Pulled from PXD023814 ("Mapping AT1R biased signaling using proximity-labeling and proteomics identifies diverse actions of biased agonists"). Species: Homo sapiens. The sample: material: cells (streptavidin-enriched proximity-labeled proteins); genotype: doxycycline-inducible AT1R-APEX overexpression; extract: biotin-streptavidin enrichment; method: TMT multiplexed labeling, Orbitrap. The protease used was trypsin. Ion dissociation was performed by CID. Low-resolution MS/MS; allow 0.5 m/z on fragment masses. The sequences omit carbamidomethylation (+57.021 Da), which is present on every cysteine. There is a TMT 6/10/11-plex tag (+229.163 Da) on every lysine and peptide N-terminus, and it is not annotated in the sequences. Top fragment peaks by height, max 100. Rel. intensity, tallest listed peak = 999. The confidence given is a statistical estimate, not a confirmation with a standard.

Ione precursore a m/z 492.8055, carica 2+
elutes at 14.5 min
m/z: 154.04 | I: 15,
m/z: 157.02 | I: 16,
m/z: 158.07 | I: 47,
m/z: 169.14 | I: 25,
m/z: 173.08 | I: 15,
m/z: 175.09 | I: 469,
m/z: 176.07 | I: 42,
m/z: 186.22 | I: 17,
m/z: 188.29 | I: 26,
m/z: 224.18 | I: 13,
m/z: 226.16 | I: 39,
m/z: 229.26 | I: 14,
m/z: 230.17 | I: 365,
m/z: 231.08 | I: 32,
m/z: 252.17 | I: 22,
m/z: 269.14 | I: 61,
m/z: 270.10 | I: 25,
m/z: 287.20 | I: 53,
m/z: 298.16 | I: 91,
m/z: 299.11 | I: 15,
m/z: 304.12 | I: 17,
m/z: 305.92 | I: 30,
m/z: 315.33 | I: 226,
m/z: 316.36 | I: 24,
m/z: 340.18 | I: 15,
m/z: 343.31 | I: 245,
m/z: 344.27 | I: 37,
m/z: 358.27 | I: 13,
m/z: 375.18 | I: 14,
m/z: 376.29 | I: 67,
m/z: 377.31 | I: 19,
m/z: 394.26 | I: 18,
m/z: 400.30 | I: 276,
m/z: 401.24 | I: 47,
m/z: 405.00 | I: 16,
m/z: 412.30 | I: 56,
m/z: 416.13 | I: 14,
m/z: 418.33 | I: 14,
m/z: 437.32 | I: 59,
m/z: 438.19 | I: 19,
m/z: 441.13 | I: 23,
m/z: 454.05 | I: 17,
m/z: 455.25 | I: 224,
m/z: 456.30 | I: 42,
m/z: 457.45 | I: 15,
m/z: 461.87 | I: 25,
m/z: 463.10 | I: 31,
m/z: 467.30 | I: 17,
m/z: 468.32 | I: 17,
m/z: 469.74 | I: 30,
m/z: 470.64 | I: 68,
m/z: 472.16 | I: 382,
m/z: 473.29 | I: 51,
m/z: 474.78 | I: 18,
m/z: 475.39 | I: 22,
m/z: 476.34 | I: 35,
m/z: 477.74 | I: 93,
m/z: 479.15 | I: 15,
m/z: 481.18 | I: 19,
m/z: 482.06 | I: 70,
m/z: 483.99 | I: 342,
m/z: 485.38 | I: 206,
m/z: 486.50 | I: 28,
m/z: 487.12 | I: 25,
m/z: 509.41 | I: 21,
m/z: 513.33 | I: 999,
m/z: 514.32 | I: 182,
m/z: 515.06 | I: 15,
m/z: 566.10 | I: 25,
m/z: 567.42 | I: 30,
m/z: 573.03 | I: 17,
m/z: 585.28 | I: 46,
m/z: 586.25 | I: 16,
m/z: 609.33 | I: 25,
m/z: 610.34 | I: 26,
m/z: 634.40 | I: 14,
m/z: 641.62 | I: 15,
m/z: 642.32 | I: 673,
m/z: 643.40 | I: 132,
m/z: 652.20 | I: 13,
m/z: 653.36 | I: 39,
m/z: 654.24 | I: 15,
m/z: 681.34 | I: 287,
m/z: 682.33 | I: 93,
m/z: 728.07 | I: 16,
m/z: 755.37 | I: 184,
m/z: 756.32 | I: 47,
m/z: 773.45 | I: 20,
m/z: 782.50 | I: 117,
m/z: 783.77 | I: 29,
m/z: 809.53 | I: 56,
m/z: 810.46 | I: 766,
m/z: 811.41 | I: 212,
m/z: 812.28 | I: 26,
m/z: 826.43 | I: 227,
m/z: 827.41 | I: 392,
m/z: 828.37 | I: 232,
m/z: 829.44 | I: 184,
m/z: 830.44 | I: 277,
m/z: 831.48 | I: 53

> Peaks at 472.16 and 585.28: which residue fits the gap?
The residue mass of leucine or isoleucine (L/I) is 113.08, which matches the gap of 113.12.

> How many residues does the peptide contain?
Length: 7 residues.

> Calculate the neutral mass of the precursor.
From (m/z − 1.00728) × 2 we get 983.596 Da.

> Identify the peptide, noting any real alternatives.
{"IGIPAER": 0.98}

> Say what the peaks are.
175.09: y1 | 472.16: y4 | 585.28: y5 | 642.32: y6 | 343.31: b1 | 400.30: b2 | 513.33: b3 | 610.34: b4 | 681.34: b5 | 810.46: b6 | 158.07: y1-NH3 | 287.20: y2-NH3 | 455.25: y4-NH3 | 315.33: a1 | 485.38: a3 | 782.50: a6 | 483.99: parent-H2O++ | 401.24: b2 13C | 456.30: y4-NH3 13C | 473.29: y4 13C | 514.32: b3 13C | 586.25: y5 13C | 643.40: y6 13C | 682.33: b5 13C | 811.41: b6 13C

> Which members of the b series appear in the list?
b1, b2, b3, b4, b5 and b6.